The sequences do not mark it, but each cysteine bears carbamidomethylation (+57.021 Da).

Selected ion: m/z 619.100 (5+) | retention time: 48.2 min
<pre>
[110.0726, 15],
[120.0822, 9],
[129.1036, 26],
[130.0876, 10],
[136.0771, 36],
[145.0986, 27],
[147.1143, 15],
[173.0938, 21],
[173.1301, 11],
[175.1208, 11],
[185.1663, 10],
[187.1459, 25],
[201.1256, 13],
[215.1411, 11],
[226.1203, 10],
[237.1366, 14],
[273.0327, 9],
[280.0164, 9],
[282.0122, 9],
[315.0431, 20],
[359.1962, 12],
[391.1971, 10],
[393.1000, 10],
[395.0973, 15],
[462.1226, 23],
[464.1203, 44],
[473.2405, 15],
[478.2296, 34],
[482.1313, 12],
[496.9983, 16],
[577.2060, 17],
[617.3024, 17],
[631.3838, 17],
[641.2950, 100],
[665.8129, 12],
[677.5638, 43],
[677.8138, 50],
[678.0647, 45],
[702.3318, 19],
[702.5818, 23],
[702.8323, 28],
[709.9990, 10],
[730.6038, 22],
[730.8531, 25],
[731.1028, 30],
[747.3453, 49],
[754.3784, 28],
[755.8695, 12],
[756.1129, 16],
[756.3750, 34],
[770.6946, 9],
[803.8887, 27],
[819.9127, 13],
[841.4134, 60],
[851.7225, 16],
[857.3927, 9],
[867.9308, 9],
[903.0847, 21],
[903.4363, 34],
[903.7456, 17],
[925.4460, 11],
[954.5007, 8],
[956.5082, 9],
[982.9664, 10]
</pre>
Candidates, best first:
* ATIVHQDQAYDDKIYYFFREDNPDK | 0.99
Mods: none
Molecular formula: C140H199N35O45
Explained intensity: 27%
Cleavages seen: 13 of 24
Taxon: Homo sapiens
Neutral mass: 3090.464 Da
Ions assigned:
110.0726	immonium H
120.0822	immonium F
129.1036	y1-H2O
130.0876	y1-NH3
136.0771	immonium Y
145.0986	a2
147.1143	y1
173.0938	b2
359.1962	y3
473.2405	y4
617.3024	y14+++
665.8129	y10++
709.9990	y16+++
747.3453	y11++
803.8887	y12++
857.3927	y20+++
867.9308	y13++
903.0847	y21+++
925.4460	y14++
982.9664	y15++

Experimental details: Sample origin: Homo sapiens. Cleaved with trypsin. Fragmentation mode: HCD.